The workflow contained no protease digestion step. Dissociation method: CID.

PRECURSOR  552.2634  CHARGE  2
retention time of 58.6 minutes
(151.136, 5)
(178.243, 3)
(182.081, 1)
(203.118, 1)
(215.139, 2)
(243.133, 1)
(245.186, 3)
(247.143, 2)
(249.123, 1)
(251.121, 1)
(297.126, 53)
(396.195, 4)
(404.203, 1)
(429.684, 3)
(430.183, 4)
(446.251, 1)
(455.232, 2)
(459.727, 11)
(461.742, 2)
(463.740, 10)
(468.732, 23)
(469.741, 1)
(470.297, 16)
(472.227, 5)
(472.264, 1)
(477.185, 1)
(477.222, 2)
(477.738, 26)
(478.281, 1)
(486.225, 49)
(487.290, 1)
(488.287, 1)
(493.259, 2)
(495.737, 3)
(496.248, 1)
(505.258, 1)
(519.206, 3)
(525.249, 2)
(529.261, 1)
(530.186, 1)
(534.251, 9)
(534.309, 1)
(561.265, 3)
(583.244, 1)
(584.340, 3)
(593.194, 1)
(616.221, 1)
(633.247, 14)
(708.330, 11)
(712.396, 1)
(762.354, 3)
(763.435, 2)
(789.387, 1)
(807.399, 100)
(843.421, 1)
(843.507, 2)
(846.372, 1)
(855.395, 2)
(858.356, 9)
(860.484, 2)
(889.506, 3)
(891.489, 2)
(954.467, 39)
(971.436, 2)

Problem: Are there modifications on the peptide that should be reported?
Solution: No, there is none to report.

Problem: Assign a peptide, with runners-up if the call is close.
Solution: TRDSTFVFM
ID confidence: 99%

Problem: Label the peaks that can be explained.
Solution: internal FV (247.14); internal TF (249.12); y2 (297.13); y3 (396.20); b7++ (404.20); b8-H2O++ (468.73); b8++ (477.74); y4-H2O (525.25); b5 (561.27); b6 (708.33); b7-H2O (789.39); b7 (807.40); y7 (846.37); b8 (954.47)

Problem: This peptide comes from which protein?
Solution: F-box only protein 11 (FBXO11, Q86XK2), residues 325 to 333.

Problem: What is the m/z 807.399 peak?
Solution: That's b7 at m/z 807.399, in other words the first 7 residues (TRDSTFV), charge 1+.

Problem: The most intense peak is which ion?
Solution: The peak at m/z 807.399 belongs to b7, i.e. the first 7 residues (TRDSTFV), charge 1+.

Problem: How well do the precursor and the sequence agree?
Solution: Calc. m/z 552.2631, error +0.5 ppm.